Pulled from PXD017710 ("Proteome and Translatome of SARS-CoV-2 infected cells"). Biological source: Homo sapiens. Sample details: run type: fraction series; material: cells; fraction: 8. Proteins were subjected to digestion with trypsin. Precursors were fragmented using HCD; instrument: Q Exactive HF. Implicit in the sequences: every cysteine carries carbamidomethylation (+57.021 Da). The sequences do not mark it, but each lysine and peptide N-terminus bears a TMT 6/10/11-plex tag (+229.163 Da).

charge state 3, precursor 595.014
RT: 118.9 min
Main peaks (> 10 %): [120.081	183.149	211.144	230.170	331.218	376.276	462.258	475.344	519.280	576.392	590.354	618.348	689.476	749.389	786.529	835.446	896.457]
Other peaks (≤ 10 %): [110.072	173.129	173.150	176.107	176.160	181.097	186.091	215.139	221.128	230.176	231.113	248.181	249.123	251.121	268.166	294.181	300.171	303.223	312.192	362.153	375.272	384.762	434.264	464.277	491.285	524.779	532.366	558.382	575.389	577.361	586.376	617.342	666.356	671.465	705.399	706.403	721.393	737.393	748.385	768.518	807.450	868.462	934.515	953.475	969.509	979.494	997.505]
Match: TMGVMFTPLTVK (0.99)
PTMs: only the fixed ones | Intensity explained: 86% | Organism: Homo sapiens | Precursor neutral mass: 1782.020 Da | Order taken from the database: none
Peak labels:
mz,ion
376.276,y1
475.344,y2
576.392,y3
689.476,y4
786.529,y5
331.218,b1
462.258,b2
519.280,b3
618.348,b4
749.389,b5
896.457,b6
997.505,b7
558.382,y3-H2O
671.465,y4-H2O
768.518,y5-H2O
384.762,y5-H2O++
979.494,b7-H2O
303.223,a1
434.264,a2
491.285,a3
590.354,a4
721.393,a5
868.462,a6
969.509,a7
183.149,int(PL-CO)
211.144,int(PL)
215.139,int(LT)
221.128,int(FT-CO)
231.113,int(FT-H2O)
249.123,int(FT)
294.181,int(TPL-H2O)
312.192,int(TPL)
120.081,immonium F
230.170,cleaved tag